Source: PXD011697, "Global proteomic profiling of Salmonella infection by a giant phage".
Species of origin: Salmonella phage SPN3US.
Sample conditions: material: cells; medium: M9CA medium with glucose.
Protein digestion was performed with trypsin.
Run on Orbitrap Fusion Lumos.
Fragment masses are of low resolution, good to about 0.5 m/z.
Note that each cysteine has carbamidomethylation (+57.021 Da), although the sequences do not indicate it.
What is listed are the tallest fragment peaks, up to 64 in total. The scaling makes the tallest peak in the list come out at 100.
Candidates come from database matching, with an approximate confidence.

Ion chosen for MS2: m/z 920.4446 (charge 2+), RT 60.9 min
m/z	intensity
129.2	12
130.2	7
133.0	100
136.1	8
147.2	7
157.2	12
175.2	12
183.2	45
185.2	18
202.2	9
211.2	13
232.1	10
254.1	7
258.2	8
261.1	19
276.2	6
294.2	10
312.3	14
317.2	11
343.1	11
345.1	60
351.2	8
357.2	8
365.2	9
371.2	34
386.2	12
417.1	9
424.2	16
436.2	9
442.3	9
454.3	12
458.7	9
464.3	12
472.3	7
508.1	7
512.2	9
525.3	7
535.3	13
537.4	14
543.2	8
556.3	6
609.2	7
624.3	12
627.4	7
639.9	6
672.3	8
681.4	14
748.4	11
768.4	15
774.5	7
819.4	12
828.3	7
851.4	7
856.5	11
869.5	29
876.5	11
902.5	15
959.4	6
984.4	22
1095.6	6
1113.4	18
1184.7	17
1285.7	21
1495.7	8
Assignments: {"147.2": "y1 +K", "261.1": "y2 +N", "537.4": "y4 +LY", "624.3": "y5 +S", "681.4": "y6 +G", "768.4": "y7 +S", "869.5": "y8 +T", "984.4": "y9 +D", "1113.4": "y10 +E", "1184.7": "y11 +A", "1285.7": "y12 +T", "1495.7": "y14 +PI", "748.4": "y14++", "185.2": "b2 +LA", "345.1": "b3 +C", "442.3": "b4 +P", "856.5": "b8", "129.2": "y1-H2O", "851.4": "y8-H2O", "1095.6": "y10-H2O", "157.2": "a2", "317.2": "a3", "424.2": "y3 or b4-H2O", "136.1": "Y immonium"}
Peptide candidates: {"LACPITAEDTSGSLYNK": "99%"}
PTMs: only the fixed ones
Error: +1.4 ppm
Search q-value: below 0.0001
Measured neutral mass: 1838.875 Da